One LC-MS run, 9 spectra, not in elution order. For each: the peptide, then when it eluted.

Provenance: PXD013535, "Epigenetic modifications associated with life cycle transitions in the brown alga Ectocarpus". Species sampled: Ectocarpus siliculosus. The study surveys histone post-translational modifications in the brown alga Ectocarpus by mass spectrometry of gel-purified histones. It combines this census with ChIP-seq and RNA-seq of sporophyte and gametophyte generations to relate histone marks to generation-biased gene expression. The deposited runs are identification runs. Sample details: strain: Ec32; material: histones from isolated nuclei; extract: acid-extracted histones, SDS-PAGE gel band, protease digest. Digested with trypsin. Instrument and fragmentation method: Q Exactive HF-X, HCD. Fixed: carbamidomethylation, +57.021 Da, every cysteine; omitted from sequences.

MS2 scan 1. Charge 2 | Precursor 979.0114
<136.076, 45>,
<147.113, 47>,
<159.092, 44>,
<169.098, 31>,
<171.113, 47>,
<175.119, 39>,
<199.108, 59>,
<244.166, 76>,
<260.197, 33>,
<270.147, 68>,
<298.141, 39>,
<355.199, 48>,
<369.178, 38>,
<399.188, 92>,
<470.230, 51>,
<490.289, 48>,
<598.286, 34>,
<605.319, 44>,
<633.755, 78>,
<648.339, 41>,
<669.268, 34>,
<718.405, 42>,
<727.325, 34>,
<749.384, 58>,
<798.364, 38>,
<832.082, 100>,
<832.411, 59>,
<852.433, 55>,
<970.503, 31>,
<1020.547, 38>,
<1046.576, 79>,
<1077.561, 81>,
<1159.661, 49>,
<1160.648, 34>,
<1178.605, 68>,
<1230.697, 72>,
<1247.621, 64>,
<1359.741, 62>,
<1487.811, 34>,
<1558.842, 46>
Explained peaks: 147.113 (y1); 169.098 (internal PA); 171.113 (a2); 199.108 (b2); 260.197 (y2); 270.147 (b3); 298.141 (internal PAE); 369.178 (internal PAEA); 399.188 (b4); 470.230 (b5); 490.289 (y4); 598.286 (b6); 605.319 (y5); 718.405 (y6); 727.325 (b7); 798.364 (b8); 970.503 (precursor-17^2); 1046.576 (y9); 1159.661 (y10); 1230.697 (y11); 1359.741 (y12); 1487.811 (y13); 1558.842 (y14)
Best candidate: TPAEAQEAINTLLDTELK
Certainty: 99%
RT: 86.9 min

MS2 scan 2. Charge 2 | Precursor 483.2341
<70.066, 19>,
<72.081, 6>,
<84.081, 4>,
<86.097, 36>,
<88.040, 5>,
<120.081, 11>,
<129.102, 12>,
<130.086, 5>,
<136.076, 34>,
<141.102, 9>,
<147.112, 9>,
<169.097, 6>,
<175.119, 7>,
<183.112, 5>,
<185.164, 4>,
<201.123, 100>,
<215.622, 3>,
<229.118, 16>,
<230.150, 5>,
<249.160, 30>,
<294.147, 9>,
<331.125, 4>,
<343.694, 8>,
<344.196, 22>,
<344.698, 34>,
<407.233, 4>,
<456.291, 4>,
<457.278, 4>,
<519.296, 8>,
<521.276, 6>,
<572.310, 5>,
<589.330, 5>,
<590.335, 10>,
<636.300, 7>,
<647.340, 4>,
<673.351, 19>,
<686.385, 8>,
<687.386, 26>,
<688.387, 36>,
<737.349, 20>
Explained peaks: 84.081 (imm K-17); 86.097 (imm L/I); 88.040 (a1); 129.102 (y1-18); 130.086 (y1-17); 147.112 (y1); 201.123 (a2); 229.118 (b2); 230.150 (y2-64); 294.147 (y2); 331.125 (internal TDN); 407.233 (y3); 457.278 (y4-64); 521.276 (y4); 636.300 (y5); 673.351 (y6-64); 737.349 (y6)
Best candidate: DLTDNLM(ox)K
Certainty: 99%
RT: 40.8 min

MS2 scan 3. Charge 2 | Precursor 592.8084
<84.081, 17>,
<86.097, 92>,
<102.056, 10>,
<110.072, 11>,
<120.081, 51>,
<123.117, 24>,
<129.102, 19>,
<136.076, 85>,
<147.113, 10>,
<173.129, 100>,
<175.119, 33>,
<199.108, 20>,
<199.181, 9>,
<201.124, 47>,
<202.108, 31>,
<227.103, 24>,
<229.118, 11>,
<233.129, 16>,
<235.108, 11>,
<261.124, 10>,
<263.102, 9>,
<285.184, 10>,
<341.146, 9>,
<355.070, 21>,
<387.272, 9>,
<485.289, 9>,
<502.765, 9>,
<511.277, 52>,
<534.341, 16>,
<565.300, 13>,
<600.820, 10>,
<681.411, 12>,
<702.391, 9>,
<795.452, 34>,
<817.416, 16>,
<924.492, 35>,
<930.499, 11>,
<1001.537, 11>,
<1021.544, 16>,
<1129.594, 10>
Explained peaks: 86.097 (imm L/I); 102.056 (imm E); 120.081 (imm F); 136.076 (imm Y); 175.119 (y1); 199.108 (internal PE-28); 227.103 (internal PE); 233.129 (a2); 261.124 (b2); 341.146 (internal PEN); 387.272 (y3); 502.765 (y8-17^2); 511.277 (y8^2); 534.341 (y4); 681.411 (y5); 795.452 (y6); 924.492 (y7); 1021.544 (y8)
Best candidate: YPENFFVLR
Certainty: 99%
RT: 72.0 min

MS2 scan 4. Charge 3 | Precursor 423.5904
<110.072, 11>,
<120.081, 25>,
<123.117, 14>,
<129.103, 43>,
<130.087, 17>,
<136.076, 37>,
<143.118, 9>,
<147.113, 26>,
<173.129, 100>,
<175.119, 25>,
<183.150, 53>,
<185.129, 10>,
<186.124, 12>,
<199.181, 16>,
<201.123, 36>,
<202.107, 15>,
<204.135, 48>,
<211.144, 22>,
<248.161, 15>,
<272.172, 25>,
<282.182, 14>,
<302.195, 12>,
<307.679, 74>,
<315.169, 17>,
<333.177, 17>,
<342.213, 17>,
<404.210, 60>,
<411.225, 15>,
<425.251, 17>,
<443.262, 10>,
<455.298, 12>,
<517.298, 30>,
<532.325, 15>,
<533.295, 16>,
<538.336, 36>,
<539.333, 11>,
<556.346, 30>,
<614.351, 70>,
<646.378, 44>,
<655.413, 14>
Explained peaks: 129.103 (y1-18); 130.087 (y1-17); 147.113 (y1); 173.129 (internal TV-28); 183.150 (internal PI-28); 185.129 (internal IA); 186.124 (y2-18); 201.123 (internal TV); 204.135 (y2); 211.144 (internal PI); 282.182 (internal PIA); 307.679 (y6^2); 315.169 (y3-18); 333.177 (y3); 342.213 (b3); 404.210 (y4); 411.225 (internal PIAE); 455.298 (b4); 517.298 (y5); 538.336 (b5-18); 556.346 (b5); 614.351 (y6); 655.413 (b6)
Best candidate: KNVITVPIAEGK
Certainty: 99%
RT: 42.2 min

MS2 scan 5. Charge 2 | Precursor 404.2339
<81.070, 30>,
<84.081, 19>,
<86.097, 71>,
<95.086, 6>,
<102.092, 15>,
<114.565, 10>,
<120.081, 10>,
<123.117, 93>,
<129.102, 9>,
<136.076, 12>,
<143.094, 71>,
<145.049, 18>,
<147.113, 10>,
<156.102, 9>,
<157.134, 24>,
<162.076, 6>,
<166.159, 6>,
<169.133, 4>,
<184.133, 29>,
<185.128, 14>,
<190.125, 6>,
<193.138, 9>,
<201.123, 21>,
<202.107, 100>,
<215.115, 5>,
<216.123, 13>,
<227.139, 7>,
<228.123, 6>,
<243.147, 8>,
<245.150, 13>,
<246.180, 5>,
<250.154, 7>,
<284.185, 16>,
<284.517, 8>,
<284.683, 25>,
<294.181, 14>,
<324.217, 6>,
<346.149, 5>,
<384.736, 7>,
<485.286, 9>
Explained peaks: 84.081 (imm K-17); 86.097 (imm L/I); 120.081 (imm F); 129.102 (y1-18); 147.113 (y1); 157.134 (a2); 185.128 (b2); 294.181 (y2)
Best candidate: LALTDFK
Certainty: 90%
RT: 54.6 min

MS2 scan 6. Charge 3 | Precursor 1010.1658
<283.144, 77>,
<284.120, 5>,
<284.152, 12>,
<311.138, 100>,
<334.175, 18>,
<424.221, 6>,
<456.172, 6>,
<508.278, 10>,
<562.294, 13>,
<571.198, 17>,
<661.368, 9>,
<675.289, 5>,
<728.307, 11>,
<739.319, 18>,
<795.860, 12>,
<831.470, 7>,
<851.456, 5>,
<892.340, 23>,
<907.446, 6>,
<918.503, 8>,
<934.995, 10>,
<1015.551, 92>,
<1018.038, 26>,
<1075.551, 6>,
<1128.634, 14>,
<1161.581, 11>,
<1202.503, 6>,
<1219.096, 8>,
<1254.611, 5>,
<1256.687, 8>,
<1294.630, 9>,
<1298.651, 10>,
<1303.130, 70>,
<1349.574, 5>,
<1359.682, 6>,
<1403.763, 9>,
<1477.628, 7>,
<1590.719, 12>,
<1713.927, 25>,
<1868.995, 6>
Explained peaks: 283.144 (a2); 311.138 (b2); 424.221 (b3); 456.172 (internal PADGD); 508.278 (y11^2); 562.294 (y6); 571.198 (internal PADGDD); 661.368 (y7); 831.470 (y9); 918.503 (y10); 1015.551 (y11); 1018.038 (y20^2); 1075.551 (y21^2); 1128.634 (y12); 1161.581 (y23^2); 1219.096 (y24^2); 1254.611 (y25^2); 1256.687 (y13); 1294.630 (y26-17^2); 1303.130 (y26^2); 1359.682 (y27^2); 1403.763 (y14); 1713.927 (y17)
Best candidate: YFIPADGDDPSHPNVFQLPSGLVGSGSVR
Certainty: 99%
RT: 85.1 min

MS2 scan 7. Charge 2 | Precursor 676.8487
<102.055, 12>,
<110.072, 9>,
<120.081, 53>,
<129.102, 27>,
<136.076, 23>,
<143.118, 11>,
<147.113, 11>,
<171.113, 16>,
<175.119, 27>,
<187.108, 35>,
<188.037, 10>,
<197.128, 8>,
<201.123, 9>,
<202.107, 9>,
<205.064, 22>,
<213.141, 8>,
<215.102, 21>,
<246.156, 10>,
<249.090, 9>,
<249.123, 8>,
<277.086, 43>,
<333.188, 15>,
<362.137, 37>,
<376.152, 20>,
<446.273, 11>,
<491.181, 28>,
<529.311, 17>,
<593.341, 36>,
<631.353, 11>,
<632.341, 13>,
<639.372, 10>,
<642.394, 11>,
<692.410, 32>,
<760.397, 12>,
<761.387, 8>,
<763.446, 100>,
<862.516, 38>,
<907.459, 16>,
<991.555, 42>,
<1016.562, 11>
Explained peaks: 102.055 (imm E); 120.081 (imm F); 143.118 (internal VA-28); 171.113 (internal VA); 175.119 (y1); 187.108 (a2); 201.123 (internal LS); 215.102 (b2); 246.156 (y2); 249.090 (internal M(ox)E-28); 277.086 (internal M(ox)E); 333.188 (y3); 362.137 (b3); 376.152 (internal VM(ox)E); 446.273 (y4); 491.181 (b4); 593.341 (y5); 692.410 (y6); 763.446 (y7); 862.516 (y8); 991.555 (y9)
Best candidate: DVM(ox)EVAVFLSAR
Certainty: 99%
RT: 78.8 min

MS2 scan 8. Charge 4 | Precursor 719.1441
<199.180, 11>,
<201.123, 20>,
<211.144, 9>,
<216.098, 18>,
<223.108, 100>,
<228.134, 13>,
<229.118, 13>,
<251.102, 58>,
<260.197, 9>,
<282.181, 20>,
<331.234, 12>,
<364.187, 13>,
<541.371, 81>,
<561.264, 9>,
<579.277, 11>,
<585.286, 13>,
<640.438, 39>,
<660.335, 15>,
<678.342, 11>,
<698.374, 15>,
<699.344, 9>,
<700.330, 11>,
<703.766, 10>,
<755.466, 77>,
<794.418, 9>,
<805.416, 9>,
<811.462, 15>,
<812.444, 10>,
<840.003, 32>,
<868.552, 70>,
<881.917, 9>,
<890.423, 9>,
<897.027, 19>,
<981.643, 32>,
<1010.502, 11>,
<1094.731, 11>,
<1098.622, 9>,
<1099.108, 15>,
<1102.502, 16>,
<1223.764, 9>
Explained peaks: 201.123 (internal TV); 211.144 (internal PL); 216.098 (internal NT); 223.108 (a2); 228.134 (internal LN); 229.118 (internal ID); 251.102 (b2); 260.197 (y2); 282.181 (internal PLA); 331.234 (y3); 364.187 (b3); 541.371 (y5); 561.264 (b5-18); 579.277 (b5); 585.286 (internal PTEKE); 640.438 (y6); 660.335 (b6-18); 678.342 (b6); 698.374 (internal PTEKEI); 755.466 (y7); 840.003 (y15^2); 868.552 (y8); 881.917 (b16-17^2); 890.423 (b16^2); 897.027 (y16^2); 981.643 (y9); 1223.764 (y11)
Best candidate: SYLNTVSNTTNPTEKEIIIDVPLALK
Certainty: 99%
RT: 81.1 min

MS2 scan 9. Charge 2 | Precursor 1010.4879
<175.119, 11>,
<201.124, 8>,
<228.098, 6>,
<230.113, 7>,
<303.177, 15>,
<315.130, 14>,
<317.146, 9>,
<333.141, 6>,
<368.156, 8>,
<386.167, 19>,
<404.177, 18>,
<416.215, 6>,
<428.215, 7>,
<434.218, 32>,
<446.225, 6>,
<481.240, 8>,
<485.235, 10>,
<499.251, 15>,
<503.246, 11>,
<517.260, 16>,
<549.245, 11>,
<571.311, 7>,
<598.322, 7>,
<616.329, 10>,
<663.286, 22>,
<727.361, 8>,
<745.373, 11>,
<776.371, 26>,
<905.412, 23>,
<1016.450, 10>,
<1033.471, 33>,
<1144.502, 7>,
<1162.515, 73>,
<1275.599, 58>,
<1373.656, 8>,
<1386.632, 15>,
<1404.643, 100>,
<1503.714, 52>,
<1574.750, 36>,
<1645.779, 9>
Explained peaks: 175.119 (y1); 201.124 (b2); 230.113 (internal SAA); 303.177 (y3); 317.146 (internal SSAA); 333.141 (internal SSSA); 428.215 (b5-18); 434.218 (y4); 446.225 (b5); 485.235 (internal QELN); 499.251 (b6-18); 517.260 (b6); 549.245 (y5); 598.322 (b7-18); 616.329 (b7); 663.286 (y6); 727.361 (b8-18); 745.373 (b8); 776.371 (y7); 905.412 (y8); 1016.450 (y9-17); 1033.471 (y9); 1144.502 (y10-18); 1162.515 (y10); 1275.599 (y11); 1386.632 (y12-18); 1404.643 (y12); 1503.714 (y13); 1574.750 (y14); 1645.779 (y15)
Best candidate: LSSSAAVEIEQELNDMGAR
Certainty: 99%
RT: 79.9 min